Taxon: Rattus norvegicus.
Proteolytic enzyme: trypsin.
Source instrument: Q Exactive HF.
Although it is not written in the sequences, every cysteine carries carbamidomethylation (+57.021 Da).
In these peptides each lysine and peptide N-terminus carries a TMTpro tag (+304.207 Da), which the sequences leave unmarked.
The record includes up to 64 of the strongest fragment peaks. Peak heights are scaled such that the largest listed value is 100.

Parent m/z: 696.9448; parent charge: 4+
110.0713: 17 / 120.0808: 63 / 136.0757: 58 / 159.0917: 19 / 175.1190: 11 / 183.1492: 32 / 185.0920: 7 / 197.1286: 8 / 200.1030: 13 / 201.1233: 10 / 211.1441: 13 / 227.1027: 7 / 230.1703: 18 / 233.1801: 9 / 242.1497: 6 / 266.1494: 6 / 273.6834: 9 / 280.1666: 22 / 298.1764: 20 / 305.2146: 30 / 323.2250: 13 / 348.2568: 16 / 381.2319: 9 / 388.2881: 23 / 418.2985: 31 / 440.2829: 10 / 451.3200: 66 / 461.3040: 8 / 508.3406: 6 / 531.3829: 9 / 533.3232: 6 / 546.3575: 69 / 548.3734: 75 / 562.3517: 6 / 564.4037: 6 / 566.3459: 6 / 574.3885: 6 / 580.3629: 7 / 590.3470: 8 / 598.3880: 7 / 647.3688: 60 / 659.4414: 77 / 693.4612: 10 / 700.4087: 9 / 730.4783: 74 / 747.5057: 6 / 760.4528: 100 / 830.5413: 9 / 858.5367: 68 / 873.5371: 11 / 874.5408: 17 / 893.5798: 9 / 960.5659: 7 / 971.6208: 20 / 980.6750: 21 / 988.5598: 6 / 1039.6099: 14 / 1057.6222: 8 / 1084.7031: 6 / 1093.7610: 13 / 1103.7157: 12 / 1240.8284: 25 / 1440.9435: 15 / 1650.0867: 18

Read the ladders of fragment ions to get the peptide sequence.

Precursor m/z 696.9448, charge 4+, neutral mass 2783.750 Da.

From the C-terminus, the y series, with water plus one proton (19.018) as its origin:
y1 451.3200: +432.3022 = K(+304.21)
y2 548.3734: +97.0534 = P
y3 980.6750: +432.3016 = K(+304.21)
y4 1093.7610: +113.0860 = L/I
y5 1240.8284: +147.0674 = F
y7 1440.9435: +200.1151 = possibly L/I + S, or T + V (order not shown)
The last y ion falls 1343.81 short of MH+, which corresponds to a gap (residues unknown)

For the b series, read from the N-terminus and start from a proton (1.007):
b1 418.2985: +417.2912 = L/I with the terminal +304.21
b2 546.3575: +128.0590 = Q
b3 659.4414: +113.0839 = L/I
b4 730.4783: +71.0369 = A
b5 858.5367: +128.0584 = Q
b6 971.6208: +113.0841 = L/I

From b 971.6208, y 1440.9435 and the neutral mass: 373.20 = a gap (residues unknown)

Combined: LQLAQL<373.20><200.1151>FLKPK. These steps give only the mass of each gap. L = Leu or Ile.

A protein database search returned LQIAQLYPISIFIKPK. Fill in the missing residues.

YPI weighs 373.200, for the gap of 373.20.
SI weighs 200.116, for the gap of 200.1151.
The whole peptide comes to 2783.750 Da, against 2783.750 measured.

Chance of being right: 99%
Fragment assignments: 120.0808 imm(F), 136.0757 imm(Y), 183.1492 int. PI-CO, 200.1030 int. AQ, 201.1233 int. IS, 211.1441 int. PI, 242.1497 int. QI, 280.1666 int. PIS-H2O, 298.1764 int. PIS, 305.2146 whole tag, 418.2985 b1, 451.3200 y1, 546.3575 b2, 548.3734 y2, 659.4414 b3, 693.4612 int. FIK, 730.4783 b4, 830.5413 a5, 858.5367 b5, 971.6208 b6, 980.6750 y3, 1093.7610 y4, 1240.8284 y5, 1440.9435 y7